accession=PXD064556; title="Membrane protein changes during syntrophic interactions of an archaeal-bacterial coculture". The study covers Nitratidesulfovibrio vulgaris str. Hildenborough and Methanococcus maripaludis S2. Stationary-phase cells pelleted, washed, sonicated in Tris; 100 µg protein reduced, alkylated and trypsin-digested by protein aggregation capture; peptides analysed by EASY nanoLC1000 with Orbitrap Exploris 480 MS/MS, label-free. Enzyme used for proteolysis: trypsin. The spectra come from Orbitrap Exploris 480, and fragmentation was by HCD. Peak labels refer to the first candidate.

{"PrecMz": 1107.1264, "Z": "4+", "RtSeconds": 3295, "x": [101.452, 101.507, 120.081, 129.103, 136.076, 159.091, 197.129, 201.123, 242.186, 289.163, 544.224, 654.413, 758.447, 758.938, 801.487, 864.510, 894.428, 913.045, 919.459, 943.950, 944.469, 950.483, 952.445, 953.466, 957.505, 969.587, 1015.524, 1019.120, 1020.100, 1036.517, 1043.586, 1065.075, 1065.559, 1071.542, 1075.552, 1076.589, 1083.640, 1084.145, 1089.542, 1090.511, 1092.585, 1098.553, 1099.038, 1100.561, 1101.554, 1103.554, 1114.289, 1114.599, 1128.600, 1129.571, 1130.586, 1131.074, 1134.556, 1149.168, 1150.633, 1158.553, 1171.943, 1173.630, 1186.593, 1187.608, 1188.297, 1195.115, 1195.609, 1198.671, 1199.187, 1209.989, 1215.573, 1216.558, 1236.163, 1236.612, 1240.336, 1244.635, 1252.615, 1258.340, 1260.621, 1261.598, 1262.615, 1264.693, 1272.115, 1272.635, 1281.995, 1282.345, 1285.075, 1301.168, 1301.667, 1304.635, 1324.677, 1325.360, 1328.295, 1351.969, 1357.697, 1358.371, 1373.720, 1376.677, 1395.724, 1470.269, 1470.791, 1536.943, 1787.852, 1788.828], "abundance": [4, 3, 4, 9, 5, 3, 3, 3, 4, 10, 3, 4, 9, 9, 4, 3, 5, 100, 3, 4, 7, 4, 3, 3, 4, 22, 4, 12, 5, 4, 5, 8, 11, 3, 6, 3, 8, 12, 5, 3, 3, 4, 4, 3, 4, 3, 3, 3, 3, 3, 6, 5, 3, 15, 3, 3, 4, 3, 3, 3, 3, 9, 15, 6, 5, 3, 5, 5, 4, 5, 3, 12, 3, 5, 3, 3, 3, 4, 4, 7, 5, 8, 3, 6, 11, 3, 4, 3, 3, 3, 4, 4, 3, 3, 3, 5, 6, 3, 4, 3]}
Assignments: {"y3 +GGR": 289.16, "y14++": 758.45, "y16++ +VI": 864.51, "y17++ +P": 913.05, "y18++ +I": 969.59, "y19++ +V": 1019.12, "y20++ +E": 1083.64, "y21++ +M": 1149.17, "y22++ +V": 1198.67, "y26++": 1470.27, "y35+++": 1324.68, "y36+++ +V": 1357.70, "b2 +LK": 242.19, "b6": 654.41, "b7 +F": 801.49, "b17++": 1015.52, "b18++ +V": 1065.08, "b19++ +M": 1130.59, "b20++ +E": 1195.12, "b21++ +V": 1244.64, "b22++ +I": 1301.17, "b20-NH3++": 1186.59, "int. PV": 197.13, "int. PEWM": 544.22, "Imm-F": 120.08, "Imm-W": 159.09, "y20++ isotope": 1084.15, "b20++ isotope": 1195.61, "b22++ isotope": 1301.67}
What it could be:
1. LKIVEAFLESNNKPEWMVMEVIPVIPPELRPLVPLDGGR: 90%
Modifications: none | Chemical formula: C204H330N50O55S2 | Calculated monoisotopic mass: 4424.4004 Da | Intensity explained: 52% | Bonds covered: 15 of 38 | Protein match: DNA-directed RNA polymerase subunit beta' (rpoC, Q727C6) | Protein's organism: Nitratidesulfovibrio vulgaris | Measured neutral mass: 4424.476 Da | Stretches of unproven order: L1-K2, E5-A6, L8-K13, P14-M17, V24-I25, P26-D36, G37-R39